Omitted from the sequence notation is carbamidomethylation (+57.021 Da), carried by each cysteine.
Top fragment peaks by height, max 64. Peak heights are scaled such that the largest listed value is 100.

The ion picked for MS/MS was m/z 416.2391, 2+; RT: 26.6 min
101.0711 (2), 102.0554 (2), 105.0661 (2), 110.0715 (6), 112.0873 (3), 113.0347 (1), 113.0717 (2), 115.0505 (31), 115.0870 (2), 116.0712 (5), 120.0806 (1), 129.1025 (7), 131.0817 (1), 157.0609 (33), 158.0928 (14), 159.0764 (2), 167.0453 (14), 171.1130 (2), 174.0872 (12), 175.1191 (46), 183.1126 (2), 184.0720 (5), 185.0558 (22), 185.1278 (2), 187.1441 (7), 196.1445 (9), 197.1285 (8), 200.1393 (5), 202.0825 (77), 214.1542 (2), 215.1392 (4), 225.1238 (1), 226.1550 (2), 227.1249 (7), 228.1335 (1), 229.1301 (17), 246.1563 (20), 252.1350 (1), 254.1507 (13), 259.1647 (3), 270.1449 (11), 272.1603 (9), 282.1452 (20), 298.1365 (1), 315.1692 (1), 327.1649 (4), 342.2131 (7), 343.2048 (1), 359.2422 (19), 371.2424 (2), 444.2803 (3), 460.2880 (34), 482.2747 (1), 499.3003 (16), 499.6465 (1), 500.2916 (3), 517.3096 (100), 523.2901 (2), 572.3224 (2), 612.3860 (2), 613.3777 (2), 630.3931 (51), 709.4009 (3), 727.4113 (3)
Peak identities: 175.12 -> y1, 246.16 -> y2, 359.24 -> y3, 460.29 -> y4, 517.31 -> y5, 630.39 -> y6, 202.08 -> b2, 315.17 -> b3, 158.09 -> y1-NH3, 229.13 -> y2-NH3, 342.21 -> y3-NH3, 499.30 -> y5-H2O, 612.39 -> y6-H2O, 727.41 -> y7-NH3, 184.07 -> b2-H2O, 185.06 -> b2-NH3, 298.14 -> b3-NH3, 174.09 -> a2, 131.08 -> GT-CO internal, 159.08 -> GT internal, 171.11 -> LG internal, 185.13 -> IA internal, 187.14 -> TI-CO internal, 197.13 -> TI-H2O internal, 200.14 -> NL-CO internal, 215.14 -> TI internal, 228.13 -> NL internal, 254.15 -> LGT-H2O internal, 272.16 -> LGT internal, 112.09 -> imm. R-NH3
Hits:
1. SNLGTIAR | almost certain
Mods: none
Elemental formula: C34H62N12O12
Calculated monoisotopic mass: 830.4610 Da
Error: +3.2 ppm
Matched intensity: 72%
Neutral mass: 830.464 Da
Order not fixed by the main ion series: S1-N2

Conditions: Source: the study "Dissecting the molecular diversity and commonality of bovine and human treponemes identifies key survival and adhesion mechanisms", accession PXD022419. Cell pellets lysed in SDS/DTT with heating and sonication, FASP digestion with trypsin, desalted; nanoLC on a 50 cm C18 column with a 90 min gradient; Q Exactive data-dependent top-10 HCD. Sample details: material: cell pellet. The protease used was trypsin. MS/MS acquired on Q Exactive.